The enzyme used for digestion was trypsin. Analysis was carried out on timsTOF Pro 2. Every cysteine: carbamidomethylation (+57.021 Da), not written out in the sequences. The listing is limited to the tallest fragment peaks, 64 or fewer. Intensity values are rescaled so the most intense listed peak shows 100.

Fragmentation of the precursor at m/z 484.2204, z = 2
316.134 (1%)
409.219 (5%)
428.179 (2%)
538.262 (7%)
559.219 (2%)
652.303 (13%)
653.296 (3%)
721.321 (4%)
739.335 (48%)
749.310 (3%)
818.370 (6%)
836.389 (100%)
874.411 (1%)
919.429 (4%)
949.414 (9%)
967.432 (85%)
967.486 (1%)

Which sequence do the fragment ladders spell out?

Precursor m/z = 484.2204, charge = 2+, neutral mass = 966.426 Da.

The y-ion series, read from the C-terminus, with a start of 19.018 (water plus a proton):
y 409.219: +390.201 = a gap that this step does not resolve
y 538.262: +129.043 = E
y 652.303: +114.041 = N
y 739.335: +87.032 = S
y 836.389: +97.054 = P
From the final y ion to the whole peptide (MH+): 131.04 = M

The b ions, taken from the N-terminus, build up from a proton (1.007):
b 316.134: +315.127 = a mass that would fit E + W
b 559.219: +243.085 = a mass that would fit D + Q, or E + N, or G + W
What is left from the last b ion to MH+ less water: 390.20 = a gap that this step does not resolve

That gives MPSNE(390.201 Da); these steps do not settle the rest.

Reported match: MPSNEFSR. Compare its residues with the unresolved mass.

390.201: FSR, 390.202 by calculation
The whole peptide comes to 966.423 Da, against 966.426 measured.

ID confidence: 99%
Matched peaks: {"316.134": "b3", "409.219": "y3", "428.179": "internal-PSNE", "538.262": "y4", "559.219": "b5", "652.303": "y5", "721.321": "y6-H2O", "739.335": "y6", "818.370": "y7-H2O", "836.389": "y7", "967.432": "prec"}